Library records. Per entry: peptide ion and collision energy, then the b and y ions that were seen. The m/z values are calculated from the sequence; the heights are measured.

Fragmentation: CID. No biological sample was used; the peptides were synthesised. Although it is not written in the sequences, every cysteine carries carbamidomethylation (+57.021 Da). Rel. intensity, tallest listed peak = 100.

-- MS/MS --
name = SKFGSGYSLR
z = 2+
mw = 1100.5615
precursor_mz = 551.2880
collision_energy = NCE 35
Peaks
	175.12  1.4 (y1)
	216.13  19.5 (b2)
	288.20  0.8 (y2)
	298.16  0.2 (y5²⁺)
	363.20  14.9 (b3)
	364.17  1.4 (b7²⁺)
	370.19  0.1 (y7²⁺)
	375.24  3.5 (y3)
	420.22  3.4 (b4)
	443.72  1.3 (y8²⁺)
	507.26  6.4 (b5)
	507.77  6.4 (y9²⁺)
	538.30  2.5 (y4)
	564.28  0.5 (b6)
	595.32  8.6 (y5)
	682.35  9.6 (y6)
	727.34  1.8 (b7)
	739.37  48.1 (y7)
	814.37  0.5 (b8)
	886.44  100.0 (y8)
	927.46  1.9 (b9)
	1014.54  0.1 (y9)

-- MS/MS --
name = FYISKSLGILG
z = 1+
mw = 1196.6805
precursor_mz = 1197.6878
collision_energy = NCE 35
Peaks
	424.22  6.7 (b3)
	511.26  13.9 (b4)
	559.34  3.9 (y6)
	639.35  27.1 (b5)
	687.44  15.6 (y7)
	726.38  20.4 (b6)
	774.47  12.3 (y8)
	839.47  28.3 (b7)
	887.56  6.9 (y9)
	896.49  15.5 (b8)
	1009.57  100.0 (b9)
	1050.62  3.7 (y10)
	1122.66  36.4 (b10)

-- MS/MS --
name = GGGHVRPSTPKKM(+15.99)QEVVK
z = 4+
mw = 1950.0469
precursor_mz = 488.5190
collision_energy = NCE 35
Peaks
	147.11  4.5 (y1)
	172.07  0.3 (b3)
	173.13  0.6 (y3²⁺)
	188.77  0.3 (b6³⁺)
	246.18  2.6 (y2)
	282.65  14.4 (b6²⁺)
	283.82  1.2 (b9³⁺)
	293.17  0.6 (y7³⁺)
	309.13  5.6 (b4)
	316.17  0.3 (b10³⁺)
	331.18  2.1 (b7²⁺)
	335.86  0.2 (y8³⁺)
	345.25  3.7 (y3)
	358.86  0.5 (b11³⁺)
	368.21  1.7 (y9³⁺)
	374.70  0.5 (b8²⁺)
	375.20  0.5 (y6²⁺)
	401.56  9.0 (b12³⁺)
	401.90  9.0 (y10³⁺)
	408.20  7.5 (b5)
	425.22  5.2 (b9²⁺)
	439.24  18.1 (y7²⁺)
	450.58  6.7 (b13³⁺)
	463.26  15.6 (y12³⁺)
	473.75  8.2 (b10²⁺)
	474.29  31.5 (y4)
	515.29  19.0 (y13³⁺)
	536.28  13.9 (b15³⁺)
	537.79  13.2 (b11²⁺)
	548.32  21.5 (y14³⁺)
	551.82  4.4 (y9²⁺)
	564.30  6.5 (b6)
	569.30  38.7 (b16³⁺)
	594.00  14.2 (y15³⁺)
	602.32  100.0 (b17³⁺)
	602.34  100.0 (y10²⁺)
	602.35  100.0 (y5)
	613.01  15.8 (y16³⁺)
	632.02  3.1 (y17³⁺)
	645.86  1.0 (y11²⁺)
	661.35  3.7 (b7)
	675.36  0.3 (b13²⁺)
	694.38  11.3 (y12²⁺)
	739.39  0.2 (b14²⁺)
	748.38  0.8 (b8)
	749.39  7.4 (y6)
	772.43  1.5 (y13²⁺)
	803.91  1.8 (b15²⁺)
	821.97  0.8 (y14²⁺)
	849.43  2.2 (b9)
	853.44  3.5 (b16²⁺)
	877.48  0.3 (y7)
	1005.58  0.2 (y8)
	1074.58  0.2 (b11)
	1290.71  0.2 (y11)

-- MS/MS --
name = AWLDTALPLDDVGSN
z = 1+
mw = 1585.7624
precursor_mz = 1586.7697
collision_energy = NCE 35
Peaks
	658.32  4.3 (b6)
	771.40  14.8 (b7)
	816.37  100.0 (y8)
	868.46  0.9 (b8)
	929.46  15.4 (y9)
	1000.49  3.4 (y10)
	1096.57  2.9 (b10)
	1101.54  3.3 (y11)
	1310.66  4.6 (b12)
	1329.65  2.3 (y13)
	1454.72  1.6 (b14)

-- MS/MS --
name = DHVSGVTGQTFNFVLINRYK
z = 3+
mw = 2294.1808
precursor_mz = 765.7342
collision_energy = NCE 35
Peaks
	233.64  0.2 (y3²⁺)
	253.09  11.7 (b2)
	298.15  0.2 (b6²⁺)
	310.18  0.4 (y2)
	347.21  0.1 (y5²⁺)
	352.16  13.1 (b3)
	377.18  0.2 (b8²⁺)
	403.75  1.0 (y6²⁺)
	439.19  2.5 (b4)
	441.21  0.3 (b9²⁺)
	453.28  0.7 (y7²⁺)
	466.28  0.8 (y3)
	491.73  0.5 (b10²⁺)
	496.22  1.0 (b5)
	526.82  1.2 (y8²⁺)
	565.27  0.5 (b11²⁺)
	580.32  4.2 (y4)
	583.84  0.3 (y9²⁺)
	595.28  6.1 (b6)
	622.29  0.8 (b12²⁺)
	657.37  0.7 (y10²⁺)
	693.40  4.2 (y5)
	695.82  6.1 (b13²⁺)
	696.33  6.1 (b7)
	707.90  2.1 (y11²⁺)
	745.36  1.9 (b14²⁺)
	800.44  10.6 (y13²⁺)
	801.90  3.4 (b15²⁺)
	806.49  4.8 (y6)
	850.96  18.5 (y14²⁺)
	858.44  0.7 (b16²⁺)
	881.41  1.1 (b9)
	905.56  2.9 (y7)
	915.46  0.5 (b17²⁺)
	929.00  24.4 (y16²⁺)
	972.52  100.0 (y17²⁺)
	982.46  1.7 (b10)
	1052.63  1.3 (y8)
	1075.04  0.9 (b19²⁺)
	1090.58  0.1 (y19²⁺)
	1129.53  0.3 (b11)
	1166.67  0.6 (y9)
	1243.57  0.4 (b12)
	1313.74  0.4 (y10)
	1390.64  0.4 (b13)
	1414.78  0.1 (y11)
	1489.71  0.2 (b14)
	1602.79  0.1 (b15)
	1715.88  0.1 (b16)
	1799.98  0.1 (y15)

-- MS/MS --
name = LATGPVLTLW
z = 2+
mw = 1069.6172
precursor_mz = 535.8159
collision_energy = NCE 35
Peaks
	185.13  2.9 (b2)
	205.10  58.9 (y1)
	286.18  5.0 (b3)
	318.18  46.9 (y2)
	343.20  1.1 (b4)
	419.23  95.5 (y3)
	440.25  69.4 (b5)
	631.38  4.9 (y5)
	652.40  95.3 (b7)
	728.43  5.0 (y6)
	753.45  24.6 (b8)
	785.46  8.4 (y7)
	866.53  100.0 (b9)
	886.50  7.1 (y8)

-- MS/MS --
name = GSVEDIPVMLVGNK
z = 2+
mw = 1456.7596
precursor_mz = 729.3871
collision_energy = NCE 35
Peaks
	244.13  0.4 (b3)
	261.16  0.6 (y2)
	318.18  7.0 (y3)
	373.17  2.2 (b4)
	417.25  5.9 (y4)
	429.25  0.8 (y8²⁺)
	488.20  3.6 (b5)
	530.33  4.0 (y5)
	543.30  0.1 (y10²⁺)
	601.28  40.0 (b6)
	607.83  1.5 (y11²⁺)
	657.36  4.3 (y12²⁺)
	661.37  7.3 (y6)
	698.34  0.9 (b7)
	760.44  1.5 (y7)
	797.40  4.1 (b8)
	857.49  100.0 (y8)
	928.44  3.3 (b9)
	970.58  9.2 (y9)
	1041.53  6.0 (b10)
	1085.60  10.8 (y10)
	1140.60  10.4 (b11)
	1197.62  1.2 (b12)
	1214.64  6.1 (y11)
	1311.66  1.0 (b13)
	1313.71  0.2 (y12)

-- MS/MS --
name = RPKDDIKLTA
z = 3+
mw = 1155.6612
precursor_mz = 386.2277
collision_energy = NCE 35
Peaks
	191.10  23.4 (y2)
	249.15  46.2 (b4²⁺)
	254.16  60.3 (b2)
	273.19  2.6 (y5²⁺)
	304.19  4.1 (y3)
	306.66  100.0 (b5²⁺)
	382.26  13.0 (b3)
	427.25  21.0 (b7²⁺)
	432.28  36.2 (y4)
	452.26  35.0 (y8²⁺)
	483.79  37.7 (b8²⁺)
	497.28  13.5 (b4)
	500.79  11.3 (y9²⁺)
	534.31  96.5 (b9²⁺)
	545.37  52.1 (y5)
	612.31  8.3 (b5)
	660.39  14.0 (y6)
	725.39  4.8 (b6)
	775.42  5.5 (y7)
	853.49  1.1 (b7)
	903.51  0.4 (y8)

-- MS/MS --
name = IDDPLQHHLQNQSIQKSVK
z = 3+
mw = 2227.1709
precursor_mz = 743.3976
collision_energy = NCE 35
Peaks
	229.12  2.3 (b2)
	231.16  0.7 (y4²⁺)
	246.18  2.9 (y2)
	295.19  1.3 (y5²⁺)
	333.21  6.6 (y3)
	344.15  9.7 (b3)
	395.25  2.1 (y7²⁺)
	410.20  0.4 (b7²⁺)
	441.20  3.8 (b4)
	459.27  3.4 (y8²⁺)
	461.31  4.6 (y4)
	478.73  3.4 (b8²⁺)
	516.30  7.2 (y9²⁺)
	535.27  5.6 (b9²⁺)
	554.28  5.4 (b5)
	580.33  13.0 (y10²⁺)
	589.37  8.4 (y5)
	599.30  20.6 (b10²⁺)
	636.87  21.1 (y11²⁺)
	656.33  16.2 (b11²⁺)
	682.34  17.3 (b6)
	702.45  18.3 (y6)
	720.35  30.9 (b12²⁺)
	763.87  5.6 (b13²⁺)
	773.93  35.2 (y13²⁺)
	789.48  18.7 (y7)
	819.40  10.7 (b7)
	820.41  20.2 (b14²⁺)
	837.96  24.1 (y14²⁺)
	884.44  23.6 (b15²⁺)
	894.50  17.5 (y15²⁺)
	917.54  12.6 (y8)
	943.02  100.0 (y16²⁺)
	948.49  8.0 (b16²⁺)
	956.46  11.5 (b8)
	992.01  10.3 (b17²⁺)
	1000.54  40.9 (y17²⁺)
	1031.58  18.2 (y9)
	1041.54  30.9 (b18²⁺)
	1058.05  36.0 (y18²⁺)
	1069.54  7.8 (b9)
	1159.64  3.9 (y10)
	1197.60  2.7 (b10)
	1272.73  1.8 (y11)
	1311.64  1.5 (b11)
	1409.79  2.4 (y12)
	1439.70  0.5 (b12)
	1526.73  0.3 (b13)
	1639.82  1.0 (b14)
	1767.88  0.2 (b15)
	1885.04  0.1 (y16)

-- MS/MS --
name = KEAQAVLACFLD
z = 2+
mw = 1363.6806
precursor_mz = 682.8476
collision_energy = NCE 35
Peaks
	247.13  8.9 (y2)
	258.14  1.1 (b2)
	314.18  0.8 (b6²⁺)
	329.18  3.3 (b3)
	394.20  10.2 (y3)
	406.24  0.4 (b8²⁺)
	457.24  6.2 (b4)
	486.25  1.6 (b9²⁺)
	528.28  16.4 (b5)
	554.23  38.8 (y4)
	559.79  37.5 (b10²⁺)
	616.33  69.7 (b11²⁺)
	625.27  44.6 (y5)
	627.35  100.0 (b6)
	738.35  69.2 (y6)
	740.43  68.0 (b7)
	811.47  58.7 (b8)
	837.42  15.3 (y7)
	908.45  9.8 (y8)
	971.50  28.9 (b9)
	1036.51  4.0 (y9)
	1107.55  2.5 (y10)
	1118.57  35.6 (b10)
	1231.65  0.7 (b11)
	1236.59  0.5 (y11)

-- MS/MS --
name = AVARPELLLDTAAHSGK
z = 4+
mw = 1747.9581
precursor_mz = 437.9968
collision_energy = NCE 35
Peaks
	143.41  3.4 (y4³⁺)
	147.11  0.1 (y1)
	167.09  0.1 (y5³⁺)
	171.11  3.5 (b2)
	199.63  0.1 (b4²⁺)
	204.13  0.1 (y2)
	214.62  0.1 (y4²⁺)
	224.45  0.1 (y7³⁺)
	242.15  0.1 (b3)
	248.16  0.1 (b5²⁺)
	250.13  0.1 (y5²⁺)
	285.65  0.2 (y6²⁺)
	291.17  0.2 (y3)
	300.49  0.6 (y9³⁺)
	312.68  0.3 (b6²⁺)
	336.18  1.9 (y7²⁺)
	338.19  0.9 (y10³⁺)
	369.22  1.5 (b7²⁺)
	375.88  0.4 (y11³⁺)
	393.69  3.1 (y8²⁺)
	398.25  0.2 (b4)
	418.89  0.8 (y12³⁺)
	425.76  3.8 (b8²⁺)
	428.23  0.7 (y4)
	450.23  4.2 (y9²⁺)
	451.25  0.7 (y13³⁺)
	482.30  1.1 (b9²⁺)
	486.94  0.1 (b14³⁺)
	495.30  0.1 (b5)
	499.26  0.6 (y5)
	503.28  1.4 (y14³⁺)
	506.77  1.3 (y10²⁺)
	526.96  100.0 (y15³⁺)
	534.96  0.1 (b16³⁺)
	539.82  0.7 (b10²⁺)
	559.98  3.5 (y16³⁺)
	563.32  0.9 (y11²⁺)
	570.30  0.4 (y6)
	590.34  0.2 (b11²⁺)
	624.35  0.3 (b6)
	627.84  0.1 (y12²⁺)
	661.38  0.1 (b13²⁺)
	671.35  0.3 (y7)
	676.36  0.4 (y13²⁺)
	737.43  0.9 (b7)
	754.41  0.1 (y14²⁺)
	773.42  0.1 (b15²⁺)
	786.37  0.3 (y8)
	850.51  0.4 (b8)
	899.46  0.1 (y9)
	963.60  0.1 (b9)
	1078.63  0.1 (b10)

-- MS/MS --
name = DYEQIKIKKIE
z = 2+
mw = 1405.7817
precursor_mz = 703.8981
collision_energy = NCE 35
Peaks
	261.14  6.5 (y2)
	279.10  5.3 (b2)
	389.19  9.3 (b6²⁺)
	389.24  9.3 (y3)
	408.14  5.6 (b3)
	436.30  0.3 (y7²⁺)
	500.33  3.5 (y8²⁺)
	509.78  0.6 (b8²⁺)
	517.33  9.6 (y4)
	536.20  7.8 (b4)
	564.85  9.1 (y9²⁺)
	573.83  24.3 (b9²⁺)
	630.37  100.0 (b10²⁺)
	630.42  100.0 (y5)
	646.38  40.5 (y10²⁺)
	649.28  9.5 (b5)
	758.51  16.4 (y6)
	777.38  1.7 (b6)
	871.60  8.5 (y7)
	890.46  17.1 (b7)
	999.66  3.5 (y8)
	1018.56  11.1 (b8)
	1128.70  2.3 (y9)
	1146.65  9.1 (b9)
	1259.74  0.5 (b10)